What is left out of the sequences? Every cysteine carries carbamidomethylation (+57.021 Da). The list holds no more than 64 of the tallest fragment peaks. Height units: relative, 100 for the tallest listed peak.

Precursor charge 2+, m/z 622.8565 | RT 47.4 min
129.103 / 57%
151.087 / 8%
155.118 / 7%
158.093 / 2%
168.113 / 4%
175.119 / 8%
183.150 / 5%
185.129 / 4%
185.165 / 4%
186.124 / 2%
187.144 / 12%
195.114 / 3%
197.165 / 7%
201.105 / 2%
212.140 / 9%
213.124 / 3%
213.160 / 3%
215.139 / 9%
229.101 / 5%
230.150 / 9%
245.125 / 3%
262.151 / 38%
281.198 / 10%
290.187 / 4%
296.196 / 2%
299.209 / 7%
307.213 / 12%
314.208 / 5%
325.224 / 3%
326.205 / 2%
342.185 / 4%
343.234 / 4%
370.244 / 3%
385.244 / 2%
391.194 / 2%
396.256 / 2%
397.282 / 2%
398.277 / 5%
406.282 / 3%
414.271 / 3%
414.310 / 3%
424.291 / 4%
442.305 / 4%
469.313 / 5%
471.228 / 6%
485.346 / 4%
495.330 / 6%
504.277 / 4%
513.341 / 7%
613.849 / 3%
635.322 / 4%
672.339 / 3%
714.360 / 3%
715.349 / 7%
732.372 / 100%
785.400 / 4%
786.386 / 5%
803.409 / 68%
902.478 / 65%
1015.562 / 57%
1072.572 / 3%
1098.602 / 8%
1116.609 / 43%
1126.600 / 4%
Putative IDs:
- KTIVAPMLESR, near certain
PTMs: none; Calculated monoisotopic mass: 1243.6958 Da; Error: +2.1 ppm; Source protein: Procollagen galactosyltransferase 2 (COLGALT2, Q8IYK4); Residues: 186-196; Measured neutral mass: 1243.698 Da; Order taken from the database: none
Identified fragments: {"y6": 732.372, "y7": 803.409, "y8": 902.478, "y9": 1015.562, "y10": 1116.609, "y2": 262.151, "int. TI-CO": 187.144, "b2": 230.150, "int. TI": 215.139, "b2-H2O": 212.140, "y1": 175.119, "y10-H2O": 1098.602, "b5": 513.341, "y6-NH3": 715.349, "int. PMLE": 471.228, "b5-H2O": 495.330, "int. TIV": 314.208, "y7-NH3": 786.386, "int. PM": 229.101, "b4": 442.305, "y7-H2O": 785.400, "a5": 485.346, "y5": 635.322, "b3": 343.234, "b4-H2O": 424.291, "int. PML": 342.185, "int. IV-CO": 185.165, "y4": 504.277, "b3-H2O": 325.224, "int. IV": 213.160, "a4": 414.310, "b2-NH3": 213.124, "y6-H2O": 714.360, "y2-NH3": 245.125, "precursor-H2O++": 613.849, "b3-NH3": 326.205, "y3": 391.194, "y1-NH3": 158.093, "int. TIVA": 385.244, "int. PM-CO": 201.105, "int. TIV-H2O": 296.196}

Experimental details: Organism(s): Homo sapiens. Fragmentation = HCD.